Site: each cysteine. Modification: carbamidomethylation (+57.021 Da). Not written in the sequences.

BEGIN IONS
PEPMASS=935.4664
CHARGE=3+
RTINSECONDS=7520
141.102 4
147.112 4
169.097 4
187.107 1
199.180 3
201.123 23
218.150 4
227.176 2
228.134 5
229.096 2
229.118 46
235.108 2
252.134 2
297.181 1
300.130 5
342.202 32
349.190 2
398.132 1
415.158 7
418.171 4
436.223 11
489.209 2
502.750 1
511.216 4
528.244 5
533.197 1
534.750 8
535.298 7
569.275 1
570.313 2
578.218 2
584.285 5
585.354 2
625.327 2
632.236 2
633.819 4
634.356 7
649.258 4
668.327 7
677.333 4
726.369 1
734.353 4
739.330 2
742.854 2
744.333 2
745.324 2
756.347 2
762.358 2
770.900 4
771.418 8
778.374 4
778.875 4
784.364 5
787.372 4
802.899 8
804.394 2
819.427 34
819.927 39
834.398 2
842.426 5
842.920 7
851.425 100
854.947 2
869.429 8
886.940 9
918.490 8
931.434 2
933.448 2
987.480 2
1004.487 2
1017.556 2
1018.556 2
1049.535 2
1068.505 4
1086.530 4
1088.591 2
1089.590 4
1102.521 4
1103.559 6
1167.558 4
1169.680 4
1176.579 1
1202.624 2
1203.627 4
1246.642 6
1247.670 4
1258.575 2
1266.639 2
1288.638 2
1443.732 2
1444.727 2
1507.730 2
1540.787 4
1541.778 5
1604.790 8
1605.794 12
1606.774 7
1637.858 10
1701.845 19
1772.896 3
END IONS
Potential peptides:
  DLILDGGNAYAPPGGM[Oxidation]GTAVFHVVSMAK 99%
Mods: oxidation on M16; Theoretical neutral mass: 2803.3673 Da; Mass error: +3.6 ppm; Explained intensity: 71%; Cleavages seen: 18 of 27; Protein: Uncharacterized protein (Bd2726, Q6MJP4); Organism: Bdellovibrio bacteriovorus
Assignments: {"internal-AP-CO": 141.10, "y1": 147.11, "internal-AP": 169.10, "internal-VS": 187.11, "internal-LI-CO": 199.18, "a2": 201.12, "y2": 218.15, "internal-LI": 227.18, "b2": 229.12, "internal-AY": 235.11, "internal-PPG": 252.13, "internal-GGNA": 300.13, "b3": 342.20, "y3": 349.19, "y4": 436.22, "y5": 535.30, "b5": 570.31, "y6": 634.36, "y16-CH4SO++": 770.90, "y7": 771.42, "y16++": 802.90, "y17-CH4SO++": 819.43, "y17-CH4SO++ isotope": 819.93, "y17-H2O++": 842.43, "y17-NH3++": 842.92, "y17++": 851.43, "y18-CH4SO++": 854.95, "b9": 869.43, "y18++": 886.94, "y8": 918.49, "y9": 1017.56, "y9 isotope": 1018.56, "y10": 1088.59, "b24-NH3++": 1176.58, "y26++": 1288.64, "y15-CH4SO": 1443.73, "y15-CH4SO isotope": 1444.73, "y15": 1507.73, "y16-CH4SO": 1540.79, "y16-CH4SO isotope": 1541.78, "y16": 1604.79, "y16 isotope": 1605.79, "y17": 1701.85, "y18": 1772.90}

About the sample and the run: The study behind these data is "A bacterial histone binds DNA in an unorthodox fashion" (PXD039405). Sample details: organism: Bdellovibrio bacteriovorus; material: cells; extract: whole cell extract; method: Q Exactive, HCD, 120 min gradient. The protein sample was treated with trypsin for digestion. Spectra were acquired by HCD fragmentation.